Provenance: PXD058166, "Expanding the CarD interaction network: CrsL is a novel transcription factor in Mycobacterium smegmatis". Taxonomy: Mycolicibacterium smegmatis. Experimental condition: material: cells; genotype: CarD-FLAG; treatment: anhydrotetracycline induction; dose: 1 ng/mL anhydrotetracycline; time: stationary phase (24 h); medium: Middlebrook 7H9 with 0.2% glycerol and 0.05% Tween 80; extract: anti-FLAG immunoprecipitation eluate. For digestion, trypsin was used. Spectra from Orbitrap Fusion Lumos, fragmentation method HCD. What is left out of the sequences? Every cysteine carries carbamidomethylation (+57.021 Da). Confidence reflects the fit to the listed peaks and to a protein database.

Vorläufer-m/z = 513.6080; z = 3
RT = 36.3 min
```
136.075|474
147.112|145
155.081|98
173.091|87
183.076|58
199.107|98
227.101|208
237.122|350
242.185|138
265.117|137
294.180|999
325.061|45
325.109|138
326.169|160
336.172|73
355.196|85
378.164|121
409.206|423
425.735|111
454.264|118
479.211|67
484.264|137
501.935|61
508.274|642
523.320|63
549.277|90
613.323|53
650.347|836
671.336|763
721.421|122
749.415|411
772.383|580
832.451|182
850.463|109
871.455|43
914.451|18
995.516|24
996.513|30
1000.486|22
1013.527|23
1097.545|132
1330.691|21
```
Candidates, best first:
1. EALKPEVTYVDFK	99%
PTMs: none
Elemental formula: C72H111N15O22
Monoisotopic mass: 1537.8028 Da
Error: -0.4 ppm
Intensity explained: 89%
Species: Mycolicibacterium smegmatis
Fragment assignments: 147.11 [y_1] | 294.18 [y_2] | 409.21 [y_3] | 508.27 [y_4] | 671.34 [y_5] | 336.17 [y_5^2] | 772.38 [y_6] | 871.46 [y_7] | 1000.49 [y_8] | 1097.55 [y_9] | 549.28 [y_9^2] | 613.32 [y_10^2] | 183.08 [b_2-H2O] | 650.35 [b_6-H2O] | 326.17 [b_6-NH3^2] | 749.42 [b_7-H2O] | 850.46 [b_8-H2O] | 425.74 [b_8-H2O^2] | 1013.53 [b_9-H2O] | 173.09 [a_2] | 199.11 [PE-CO internal] | 227.10 [PE internal] | 237.12 [TY-CO internal] | 242.19 [LK internal] | 265.12 [TY internal] | 355.20 [KPE internal] | 378.16 [YVD internal] | 454.26 [KPEV internal] | 479.21 [TYVD internal] | 136.08 [imm Y]